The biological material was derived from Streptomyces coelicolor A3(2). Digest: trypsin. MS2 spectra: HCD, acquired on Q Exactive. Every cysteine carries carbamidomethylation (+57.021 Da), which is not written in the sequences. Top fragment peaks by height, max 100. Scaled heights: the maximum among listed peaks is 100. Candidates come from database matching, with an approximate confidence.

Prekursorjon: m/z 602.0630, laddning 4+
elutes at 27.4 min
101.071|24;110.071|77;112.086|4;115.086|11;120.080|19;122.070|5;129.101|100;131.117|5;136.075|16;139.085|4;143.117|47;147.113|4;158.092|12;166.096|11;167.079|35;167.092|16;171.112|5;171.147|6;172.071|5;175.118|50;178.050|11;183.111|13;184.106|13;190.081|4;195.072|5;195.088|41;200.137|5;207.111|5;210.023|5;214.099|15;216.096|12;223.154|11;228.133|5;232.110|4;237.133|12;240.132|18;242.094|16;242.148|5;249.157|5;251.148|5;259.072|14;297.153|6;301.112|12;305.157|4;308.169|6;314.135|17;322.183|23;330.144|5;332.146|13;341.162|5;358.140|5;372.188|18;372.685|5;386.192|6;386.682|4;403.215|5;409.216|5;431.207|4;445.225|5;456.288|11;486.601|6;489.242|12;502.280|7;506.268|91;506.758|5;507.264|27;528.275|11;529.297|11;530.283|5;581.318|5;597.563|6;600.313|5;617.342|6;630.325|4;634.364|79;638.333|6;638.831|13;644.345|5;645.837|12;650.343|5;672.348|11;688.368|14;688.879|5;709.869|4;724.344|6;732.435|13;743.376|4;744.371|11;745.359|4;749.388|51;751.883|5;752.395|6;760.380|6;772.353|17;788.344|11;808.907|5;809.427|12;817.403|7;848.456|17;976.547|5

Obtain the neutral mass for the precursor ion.
Subtract 1.00728 from the m/z and multiply the result by 4: 2404.223 Da.

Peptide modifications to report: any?
Yes. Modification list: deamidation on N11.

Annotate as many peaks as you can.
175.118: y1
322.183: y2
409.216: y3
506.268: y4
634.364: y5
749.388: y6
848.456: y7
976.547: y8
581.318: y10 2+
638.831: y11 2+
688.368: y12 2+
752.395: y13 2+
158.092: y1-NH3
305.157: y2-NH3
489.242: y4-NH3
617.342: y5-NH3
242.094: b2-H2O
341.162: b3-H2O
772.353: b7-NH3
386.682: b7-NH3 2+
506.758: b9-H2O 2+
101.071: a1
232.110: a2
597.563: precursor-H2O 4+
200.137: internal-QV-CO
223.154: internal-HI-CO
228.133: internal-QV
237.133: internal-VH
242.148: internal-IQ
251.148: internal-HI
301.112: internal-N[+0.9840]GQ
308.169: internal-GHI
332.146: internal-HGH
445.225: internal-HGHI
110.071: immonium H
112.086: immonium R-NH3
120.080: immonium F

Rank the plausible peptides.
QMVVHGHIQVN[+0.9840]GQKVDKPSFR (confidence 98%)

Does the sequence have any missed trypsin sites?
The peptide has 1, after K14.

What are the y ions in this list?
y1, y2, y3, y4, y5, y6, y7, y8, y10, y11, y12 and y13.

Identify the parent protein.
Small ribosomal subunit protein uS4 (rpsD, Q9KXP5), residues 112 to 132.

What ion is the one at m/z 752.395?
m/z 752.395 = y13 2+; the last 13 residues (QVNGQKVDKPSFR), charge 2+.